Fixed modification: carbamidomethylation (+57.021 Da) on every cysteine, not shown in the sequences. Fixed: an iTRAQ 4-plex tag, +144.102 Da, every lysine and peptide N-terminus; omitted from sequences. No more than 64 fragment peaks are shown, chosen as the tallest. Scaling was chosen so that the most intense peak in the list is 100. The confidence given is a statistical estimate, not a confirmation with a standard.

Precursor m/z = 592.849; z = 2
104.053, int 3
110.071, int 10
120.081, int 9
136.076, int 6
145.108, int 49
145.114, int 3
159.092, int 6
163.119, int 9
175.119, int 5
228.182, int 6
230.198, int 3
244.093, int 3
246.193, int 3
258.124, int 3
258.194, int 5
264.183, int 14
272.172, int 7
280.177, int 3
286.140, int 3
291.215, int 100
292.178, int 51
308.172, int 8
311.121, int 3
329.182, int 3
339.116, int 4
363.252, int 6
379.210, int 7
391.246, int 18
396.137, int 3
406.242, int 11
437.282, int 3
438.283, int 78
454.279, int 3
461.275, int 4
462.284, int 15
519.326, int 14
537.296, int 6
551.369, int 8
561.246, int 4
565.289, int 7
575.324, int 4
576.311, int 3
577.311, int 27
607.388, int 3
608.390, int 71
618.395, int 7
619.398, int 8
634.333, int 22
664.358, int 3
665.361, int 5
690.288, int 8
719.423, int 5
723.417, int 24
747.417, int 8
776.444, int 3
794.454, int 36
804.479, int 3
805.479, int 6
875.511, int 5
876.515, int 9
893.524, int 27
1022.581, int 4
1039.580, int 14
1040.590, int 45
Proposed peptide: FVADGIFK
Confidence: 0.99
Modifications: only the fixed ones; Molecular formula: C52[13C]6H89N11[15N]2O13; Calculated monoisotopic mass: 1183.6845 Da; Share of listed intensity explained: 68%; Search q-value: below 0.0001; From protein: Small ribosomal subunit protein uS3 (Rps3, P62908); Protein positions: 11-18; Organism: Mus musculus; Measured neutral mass: 1183.683 Da; Order not shown by the fragments: none
Marked peaks:
- 120.081: F immonium
- 145.108: cleaved tag
- 244.093: internal ADG
- 264.183: a_1
- 286.140: internal VAD
- 291.215: y_1
- 292.178: b_1
- 363.252: a_2
- 391.246: b_2
- 438.283: y_2
- 462.284: b_3
- 551.369: y_3
- 577.311: b_4
- 608.390: y_4
- 634.333: b_5
- 719.423: a_6
- 723.417: y_5
- 747.417: b_6
- 776.444: y_6-H2O
- 794.454: y_6
- 875.511: y_7-H2O
- 893.524: y_7

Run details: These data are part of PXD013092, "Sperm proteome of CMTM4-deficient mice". The sample under study is from Mus musculus. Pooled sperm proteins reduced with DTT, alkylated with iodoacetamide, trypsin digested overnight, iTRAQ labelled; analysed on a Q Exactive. The sample: material: sperm; itraq mix: Cmtm4 knockout and wild type. Digestion was done with trypsin. Measured on Q Exactive.